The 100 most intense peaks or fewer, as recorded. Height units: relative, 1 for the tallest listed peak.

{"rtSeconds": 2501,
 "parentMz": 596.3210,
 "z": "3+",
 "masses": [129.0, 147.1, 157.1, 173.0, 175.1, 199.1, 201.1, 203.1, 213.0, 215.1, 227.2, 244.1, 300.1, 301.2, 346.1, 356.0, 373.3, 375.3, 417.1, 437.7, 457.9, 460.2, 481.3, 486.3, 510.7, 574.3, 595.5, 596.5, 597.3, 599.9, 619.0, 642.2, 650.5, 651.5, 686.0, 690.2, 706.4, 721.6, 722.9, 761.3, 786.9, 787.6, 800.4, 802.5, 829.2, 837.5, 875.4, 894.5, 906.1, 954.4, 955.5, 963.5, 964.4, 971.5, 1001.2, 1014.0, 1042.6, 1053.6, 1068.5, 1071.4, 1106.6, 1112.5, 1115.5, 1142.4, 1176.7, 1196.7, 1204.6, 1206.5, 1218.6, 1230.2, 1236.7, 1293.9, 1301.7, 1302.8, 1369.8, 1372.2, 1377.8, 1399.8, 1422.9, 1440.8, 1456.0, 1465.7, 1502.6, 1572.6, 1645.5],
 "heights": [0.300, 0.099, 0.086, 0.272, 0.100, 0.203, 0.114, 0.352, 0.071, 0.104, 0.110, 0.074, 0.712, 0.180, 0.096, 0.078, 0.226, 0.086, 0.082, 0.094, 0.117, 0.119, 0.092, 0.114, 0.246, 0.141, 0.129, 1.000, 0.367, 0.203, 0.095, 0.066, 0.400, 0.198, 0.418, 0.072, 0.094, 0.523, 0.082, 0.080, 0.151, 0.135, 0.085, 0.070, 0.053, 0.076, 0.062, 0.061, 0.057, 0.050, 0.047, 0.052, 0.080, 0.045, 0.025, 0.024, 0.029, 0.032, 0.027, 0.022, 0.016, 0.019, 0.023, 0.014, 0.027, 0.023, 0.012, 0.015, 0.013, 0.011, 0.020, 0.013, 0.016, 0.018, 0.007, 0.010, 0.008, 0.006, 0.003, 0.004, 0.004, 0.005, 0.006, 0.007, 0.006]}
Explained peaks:
- 157.1: y1-H2O
- 175.1: y1
- 215.1: b2
- 346.1: b3
- 373.3: y6^2
- 375.3: y3
- 417.1: b4
- 437.7: y7^2
- 460.2: a5
- 481.3: y13^3
- 486.3: y8^2
- 599.9: y10^2
- 650.5: y11^2
- 686.0: y12^2
- 721.6: y13^2
- 786.9: y14^2
- 837.5: y15^2
- 954.4: y8-NH3
- 971.5: y8
- 1042.6: b10
- 1053.6: y9-NH3
Candidate peptides:
1. [Acetyl]-ATMAATKVPEVRDVTR 99%
PTMs: acetylation on the N-terminus
Bonds covered: 11 of 15

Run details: The sample analysed here came from Xenopus laevis. The sample: material: egg extract; extract: biotinylated H3.3 N-terminal tail peptide pull-down, streptavidin beads. The digesting enzyme was trypsin. Acquisition details: instrument Orbitrap Fusion, fragmentation HCD. Low-resolution MS/MS; allow 0.5 m/z on fragment masses.